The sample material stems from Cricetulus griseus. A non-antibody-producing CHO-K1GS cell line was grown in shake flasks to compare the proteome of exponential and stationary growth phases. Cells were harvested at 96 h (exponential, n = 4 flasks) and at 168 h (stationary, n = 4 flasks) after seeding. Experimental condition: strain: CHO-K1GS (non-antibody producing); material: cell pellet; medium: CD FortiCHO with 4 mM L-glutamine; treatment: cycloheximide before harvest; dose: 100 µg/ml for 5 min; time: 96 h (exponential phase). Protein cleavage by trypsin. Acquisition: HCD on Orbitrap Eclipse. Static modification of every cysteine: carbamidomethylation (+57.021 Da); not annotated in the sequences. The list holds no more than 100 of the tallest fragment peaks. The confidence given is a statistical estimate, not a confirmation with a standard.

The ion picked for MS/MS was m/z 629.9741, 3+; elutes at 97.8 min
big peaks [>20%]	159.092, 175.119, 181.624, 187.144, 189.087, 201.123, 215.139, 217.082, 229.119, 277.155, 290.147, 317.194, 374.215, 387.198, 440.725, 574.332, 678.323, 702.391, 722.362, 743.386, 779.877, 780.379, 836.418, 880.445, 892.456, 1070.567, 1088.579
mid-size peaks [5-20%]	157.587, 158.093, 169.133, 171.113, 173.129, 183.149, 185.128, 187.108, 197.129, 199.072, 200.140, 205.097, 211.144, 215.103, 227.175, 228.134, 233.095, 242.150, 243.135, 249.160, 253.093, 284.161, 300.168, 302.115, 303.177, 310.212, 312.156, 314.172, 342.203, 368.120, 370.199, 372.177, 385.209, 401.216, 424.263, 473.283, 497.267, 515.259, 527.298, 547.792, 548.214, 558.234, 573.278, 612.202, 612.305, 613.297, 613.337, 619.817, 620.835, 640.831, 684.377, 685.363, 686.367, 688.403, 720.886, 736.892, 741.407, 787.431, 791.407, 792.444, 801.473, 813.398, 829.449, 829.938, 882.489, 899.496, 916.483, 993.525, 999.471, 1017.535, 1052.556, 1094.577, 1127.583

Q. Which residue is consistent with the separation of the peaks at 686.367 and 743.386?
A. The separation is 57.019, consistent with glycine (G) at residue mass 57.021.

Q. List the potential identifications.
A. DTLDYWTIHGLWPDR (high, 99%)

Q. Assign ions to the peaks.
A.
* 175.119 = y1
* 290.147 = y2
* 387.198 = y3
* 573.278 = y4
* 686.367 = y5
* 743.386 = y6
* 880.445 = y7
* 440.725 = y7 2+
* 993.525 = y8
* 497.267 = y8 2+
* 1094.577 = y9
* 547.792 = y9 2+
* 640.831 = y10 2+
* 722.362 = y11 2+
* 779.877 = y12 2+
* 836.418 = y13 2+
* 217.082 = b2
* 158.093 = y1-NH3
* 199.072 = b2-H2O
* 312.156 = b3-H2O
* 189.087 = a2
* 401.216 = internal WTI
* 159.092 = imm. W
* 780.379 = y12 2+ M+1
Probably mixed in: LYIGLAGLATDVQTVAQR, 3+, precursor 630.36. Ions: b2 277.155, y2 303.177, y3 374.215, y4 473.283, y5 574.332, b7 688.403, y6 702.391, y8 916.483, y9 1017.535